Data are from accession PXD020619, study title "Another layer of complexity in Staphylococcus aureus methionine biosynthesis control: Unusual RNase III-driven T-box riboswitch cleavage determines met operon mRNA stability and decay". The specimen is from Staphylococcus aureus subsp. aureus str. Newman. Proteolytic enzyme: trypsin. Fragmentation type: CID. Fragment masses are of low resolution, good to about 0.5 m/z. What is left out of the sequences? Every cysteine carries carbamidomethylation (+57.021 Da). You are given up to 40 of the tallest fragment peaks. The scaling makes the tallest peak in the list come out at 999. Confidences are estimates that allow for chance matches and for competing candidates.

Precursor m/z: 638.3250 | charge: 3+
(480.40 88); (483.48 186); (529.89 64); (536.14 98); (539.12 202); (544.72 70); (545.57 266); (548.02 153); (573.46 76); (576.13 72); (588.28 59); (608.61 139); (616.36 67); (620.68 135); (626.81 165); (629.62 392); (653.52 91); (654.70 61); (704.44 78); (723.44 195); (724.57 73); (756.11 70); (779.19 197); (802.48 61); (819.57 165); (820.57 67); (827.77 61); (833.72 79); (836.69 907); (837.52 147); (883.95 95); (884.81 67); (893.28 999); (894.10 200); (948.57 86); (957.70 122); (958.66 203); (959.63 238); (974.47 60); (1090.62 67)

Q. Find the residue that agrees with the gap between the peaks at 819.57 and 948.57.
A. Gap 129.00: glutamate (E), residue mass 129.04.

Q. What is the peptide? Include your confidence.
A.
#1 KIDTFVDENKDFNVTK [99%]

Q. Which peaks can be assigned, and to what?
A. {"483.48": "y8^2+", "548.02": "y9^2+", "653.52": "b11^2+", "704.44": "b6", "723.44": "y6", "724.57": "y6 iso1", "779.19": "y13^2+", "802.48": "b7-NH3", "819.57": "b7", "820.57": "b7 iso1", "836.69": "y14^2+", "883.95": "b15^2+ or y15-H2O^2+", "893.28": "y15^2+", "948.57": "b8"}

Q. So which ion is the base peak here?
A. m/z: 893.28 | Ion: y15^2+ | Description: the last 15 residues (IDTFVDENKDFNVTK), charge 2+

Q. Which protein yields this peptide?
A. Acriflavin resistance protein (NWMN_2162, A0A0H3K9Y3), residues 342 to 357.

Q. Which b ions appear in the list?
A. b6, b7, b8 and b11.

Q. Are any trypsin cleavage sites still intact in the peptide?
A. 2, C-terminal to K1 and K10.